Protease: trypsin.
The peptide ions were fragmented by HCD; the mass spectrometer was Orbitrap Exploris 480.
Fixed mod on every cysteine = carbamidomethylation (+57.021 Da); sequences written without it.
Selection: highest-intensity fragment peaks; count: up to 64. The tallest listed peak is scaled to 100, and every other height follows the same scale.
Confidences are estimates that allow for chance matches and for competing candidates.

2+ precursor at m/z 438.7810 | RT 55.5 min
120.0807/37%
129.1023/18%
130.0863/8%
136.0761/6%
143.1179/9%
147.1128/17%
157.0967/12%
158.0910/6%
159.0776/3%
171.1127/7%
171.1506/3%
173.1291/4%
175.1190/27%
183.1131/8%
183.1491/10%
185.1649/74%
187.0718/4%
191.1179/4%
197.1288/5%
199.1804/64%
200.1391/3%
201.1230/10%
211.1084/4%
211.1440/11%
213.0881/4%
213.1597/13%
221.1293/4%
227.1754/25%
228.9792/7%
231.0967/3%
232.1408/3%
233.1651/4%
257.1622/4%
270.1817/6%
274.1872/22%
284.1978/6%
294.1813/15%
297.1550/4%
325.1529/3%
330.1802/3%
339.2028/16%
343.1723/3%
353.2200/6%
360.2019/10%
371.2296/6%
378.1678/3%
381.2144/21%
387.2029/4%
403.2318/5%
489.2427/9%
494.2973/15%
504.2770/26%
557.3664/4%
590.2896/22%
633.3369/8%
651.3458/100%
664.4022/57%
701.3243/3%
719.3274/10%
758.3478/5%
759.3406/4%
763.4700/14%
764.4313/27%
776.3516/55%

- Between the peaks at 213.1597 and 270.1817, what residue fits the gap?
  The peaks are 57.0220 apart, matching glycine (G) with residue mass 57.0215.

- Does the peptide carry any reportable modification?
  No, none to report.

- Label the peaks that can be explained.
  147.11  y1 +K
294.18  y2 +F
381.21  y3 +S
494.30  y4 +L
664.40  y6 +GI
763.47  y7 +V
213.16  b2 +LV
270.18  b3 +G
129.10  y1-H2O
130.09  y1-NH3
185.16  a2
284.20  int(GIL)
371.23  int(GILS)
120.08  F immonium

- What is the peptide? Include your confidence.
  {"LVGILSFK": "very strong, 99%"}

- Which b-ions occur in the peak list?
  b2 and b3.

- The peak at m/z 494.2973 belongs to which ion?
  The ion y4 gives the peak at m/z 494.2973; it corresponds to the last 4 residues (LSFK), charge 1+.

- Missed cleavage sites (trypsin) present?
  Count: 0.

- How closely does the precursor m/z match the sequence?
  Error in ppm: -0.7 (calculated m/z 438.7813).